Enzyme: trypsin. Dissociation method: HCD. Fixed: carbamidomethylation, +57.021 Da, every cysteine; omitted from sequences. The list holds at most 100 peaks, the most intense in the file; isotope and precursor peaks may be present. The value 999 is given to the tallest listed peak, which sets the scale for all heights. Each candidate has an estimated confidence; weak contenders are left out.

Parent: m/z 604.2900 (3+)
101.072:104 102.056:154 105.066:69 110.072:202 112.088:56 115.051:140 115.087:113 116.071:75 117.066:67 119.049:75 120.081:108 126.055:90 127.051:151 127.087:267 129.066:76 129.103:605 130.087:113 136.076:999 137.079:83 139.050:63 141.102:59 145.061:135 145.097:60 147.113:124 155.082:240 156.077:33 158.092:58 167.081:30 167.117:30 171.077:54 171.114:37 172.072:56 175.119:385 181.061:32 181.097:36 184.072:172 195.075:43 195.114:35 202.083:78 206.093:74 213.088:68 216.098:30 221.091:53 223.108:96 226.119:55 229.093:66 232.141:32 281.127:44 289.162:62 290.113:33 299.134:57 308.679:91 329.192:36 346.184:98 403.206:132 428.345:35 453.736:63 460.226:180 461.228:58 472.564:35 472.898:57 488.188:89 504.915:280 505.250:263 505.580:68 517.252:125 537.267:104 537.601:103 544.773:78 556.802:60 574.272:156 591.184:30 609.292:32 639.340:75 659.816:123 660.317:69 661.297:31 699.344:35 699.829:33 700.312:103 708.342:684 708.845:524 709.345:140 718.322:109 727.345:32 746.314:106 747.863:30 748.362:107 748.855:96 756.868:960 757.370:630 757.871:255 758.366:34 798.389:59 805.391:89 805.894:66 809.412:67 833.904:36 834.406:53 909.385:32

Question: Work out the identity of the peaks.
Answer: 175.119 [y1 +R], 544.773 [y9++], 609.292 [y10++ +E], 659.816 [y11++ +T], 708.342 [y12++ +P], 756.868 [y13++ +P], 805.391 [y14++ +P], 537.267 [y14+++], 833.904 [y15++ +G], 145.061 [b2 +GS], 202.083 [b3 +G], 299.134 [b4 +P], 158.092 [y1-NH3], 699.344 [y12-H2O++], 699.829 [y12-NH3++], 747.863 [y13-H2O++], 748.362 [y13-NH3++], 127.051 [b2-H2O], 184.072 [b3-H2O], 281.127 [b4-H2O], 117.066 [a2], 102.056 [Imm-E], 112.088 [Imm-R-NH3], 537.601 [y14+++ isotope], 660.317 [y11++ isotope], 708.845 [y12++ isotope], 709.345 [y12++ 2nd isotope], 757.370 [y13++ isotope], 757.871 [y13++ 2nd isotope], 758.366 [y13++ 3rd isotope], 805.894 [y14++ isotope], 834.406 [y15++ isotope]

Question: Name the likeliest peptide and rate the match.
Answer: GSGPPPTEEEEGERALR
Probability: 99%